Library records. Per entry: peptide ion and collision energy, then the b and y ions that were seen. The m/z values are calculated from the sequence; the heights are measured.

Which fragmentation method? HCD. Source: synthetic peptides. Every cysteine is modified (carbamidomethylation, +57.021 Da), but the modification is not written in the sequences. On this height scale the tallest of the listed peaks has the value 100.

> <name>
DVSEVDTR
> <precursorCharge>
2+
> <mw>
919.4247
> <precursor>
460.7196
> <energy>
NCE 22
         m/e    INTENSITY        label
     175.119            1           y1
     215.103           37           b2
     276.167           10           y2
     302.135            5           b3
     310.156            1        y5 2+
     353.672           12        y6 2+
     391.194            7           y3
     403.206            1        y7 2+
     431.177            3           b4
     490.262           16           y4
     530.246            1           b5
     619.305           11           y5
     645.273            1           b6
     706.337          100           y6
END

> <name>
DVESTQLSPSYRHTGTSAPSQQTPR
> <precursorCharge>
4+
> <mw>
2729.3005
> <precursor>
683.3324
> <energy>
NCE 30
         m/e    INTENSITY        label
     175.119            3           y1
     215.103           19           b2
     272.172            4           y2
     344.145            6           b3
     373.219            5           y3
     407.214           19        y7 2+
     431.177            2           b4
     442.733            1        y8 2+
     501.278           13           y4
     616.290            1       b17 3+
     624.310            3       y17 3+
     629.337            6           y5
     653.321            3       y18 3+
     684.337          100       y13 2+
     716.369            9           y6
     733.702            2       y20 3+
     767.384            4       y21 3+
     773.368            3           b7
     796.395            9       y22 3+
     813.421           15           y7
     839.409           20       y23 3+
     923.932            3       b17 2+
     935.961           17       y17 2+
     959.451            9       b18 2+
     979.477           10       y18 2+
    1036.019            7       y19 2+
    1051.493            3       b20 2+
END

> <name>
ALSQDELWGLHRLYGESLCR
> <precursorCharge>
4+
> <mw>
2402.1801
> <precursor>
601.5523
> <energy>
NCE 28
         m/e    INTENSITY        label
     175.119            3           y1
     185.128           27           b2
     272.160            2           b3
     468.579            3       y11 3+
     487.586            3       y12 3+
     549.612            7       y13 3+
     577.293            9        y9 2+
     630.321           10       y15 3+
     645.822           26       y10 2+
     668.663           21       y16 3+
     702.364            9       y11 2+
     711.350           13       y17 3+
     730.875           91       y12 2+
     740.360          100       y18 3+
     823.915           39       y13 2+
     880.457           20       y14 2+
     884.393            3           y7
     944.978            9       y15 2+
    1002.491           32       y16 2+
END

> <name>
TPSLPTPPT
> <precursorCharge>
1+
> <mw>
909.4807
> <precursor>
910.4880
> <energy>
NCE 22
         m/e    INTENSITY        label
     199.108            2           b2
     217.118            1           y2
     286.140            1           b3
     314.171           97           y3
     399.224           15           b4
     415.219            1           y4
     496.277            5           b5
     512.271          100           y5
     597.324           92           b6
     625.356            8           y6
     694.377            5           b7
     712.388            4           y7
     791.430            2           b8
     809.440            3           y8
END

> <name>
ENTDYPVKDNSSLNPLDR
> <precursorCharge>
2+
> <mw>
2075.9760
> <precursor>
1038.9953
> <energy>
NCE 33
         m/e    INTENSITY        label
     175.119           33           y1
     244.093           14           b2
     290.146            6           y2
     345.140            3           b3
     403.230            3           y3
     460.167           17           b4
     500.283           39           y4
     614.326           15           y5
     623.231            6           b5
     629.823           18       y11 2+
     679.357            4       y12 2+
     720.284            2           b6
     727.410            7           y6
     727.884           48       y13 2+
     809.415           41       y14 2+
     814.442           12           y7
     866.929            2       y15 2+
     901.474           13           y8
     917.453            6       y16 2+
     974.474            8       y17 2+
    1015.517           42           y9
    1062.474            3           b9
    1130.544           55          y10
    1258.639           42          y11
    1357.707           18          y12
    1454.760          100          y13
    1463.665            2          b13
    1617.823            8          y14
    1833.898            3          y16
END

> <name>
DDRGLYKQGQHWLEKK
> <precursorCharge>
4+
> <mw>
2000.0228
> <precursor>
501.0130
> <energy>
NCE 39
         m/e    INTENSITY        label
     147.113           92           y1
     231.061            5           b2
     275.208           65           y2
     352.211            6        y5 2+
     387.162           20           b3
     404.250           24           y3
     420.740           13        y6 2+
     444.184           38           b4
     488.746           15        b8 2+
     495.573            7       b12 3+
     513.280           11        y8 2+
     517.257            7        b9 2+
     517.334           44           y4
     557.268          100           b5
     577.309           19        y9 2+
     649.815           58       b11 2+
     703.414           36           y5
     720.331           95           b6
     722.888            6       y11 2+
     742.855           10       b12 2+
     840.473            7           y6
     848.426           29           b7
    1025.553            7           y8
    1161.565            5          b10
END

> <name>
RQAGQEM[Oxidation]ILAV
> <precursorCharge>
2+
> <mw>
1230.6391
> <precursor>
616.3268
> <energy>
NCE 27
         m/e    INTENSITY        label
     118.086            7           y1
     189.123           25           y2
     271.146            1        b5 2+
     285.167            3           b2
     302.207            6           y3
     335.667            7        b6 2+
     356.204            5           b3
     409.185          100        b7 2+
     413.226            2           b4
     415.292            1           y4
     465.727           56        b8 2+
     522.269           24        b9 2+
     541.284           11           b5
     557.787           11       b10 2+
     670.327           16           b6
     817.362           69           b7
     930.446           90           b8
    1043.530           36           b9
    1114.567           10          b10
END